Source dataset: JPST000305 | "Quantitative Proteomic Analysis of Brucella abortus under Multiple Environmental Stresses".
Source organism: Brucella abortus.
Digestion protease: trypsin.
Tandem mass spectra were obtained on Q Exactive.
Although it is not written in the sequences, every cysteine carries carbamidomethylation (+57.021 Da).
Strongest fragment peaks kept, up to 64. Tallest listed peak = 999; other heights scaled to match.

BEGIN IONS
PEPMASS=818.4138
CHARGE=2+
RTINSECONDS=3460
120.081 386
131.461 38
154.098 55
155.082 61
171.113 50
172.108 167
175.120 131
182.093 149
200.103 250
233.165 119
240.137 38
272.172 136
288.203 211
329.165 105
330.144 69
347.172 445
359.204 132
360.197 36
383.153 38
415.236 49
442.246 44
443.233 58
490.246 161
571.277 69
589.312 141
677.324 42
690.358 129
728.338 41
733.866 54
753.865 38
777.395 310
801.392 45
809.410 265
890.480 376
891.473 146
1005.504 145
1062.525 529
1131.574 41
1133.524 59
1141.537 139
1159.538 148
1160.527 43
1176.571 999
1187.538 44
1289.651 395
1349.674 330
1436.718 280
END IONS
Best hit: QAFINGDLSTVMSPR
Certainty: 0.99
Mods: none | Calculated mass: 1634.8086 Da | Precursor error: +2.7 ppm | Backbone bonds with an ion: 13 of 14 | Source protein: Cobaltochelatase subunit CobS (BruAb1_1997, Q57AN5) | Protein positions: 257-271 | Protein's organism: Brucella abortus | Observed mass: 1634.813 Da | Order taken from the database: Q1-A2
Peak assignments: immonium F 120.081, a2 172.108, y1 175.120, b2-H2O 182.093, b2 200.103, y2 272.172, b3-H2O 329.165, b3-NH3 330.144, b3 347.172, y3 359.204, b4-H2O 442.246, b4-NH3 443.233, y4 490.246, y5 589.312, y6 690.358, b7-H2O 728.338, y7 777.395, precursor-H2O 2+ 809.410, y8 890.480, y9 1005.504, y10 1062.525, y11-NH3 1159.538, y11 1176.571, y12 1289.651, y13 1436.718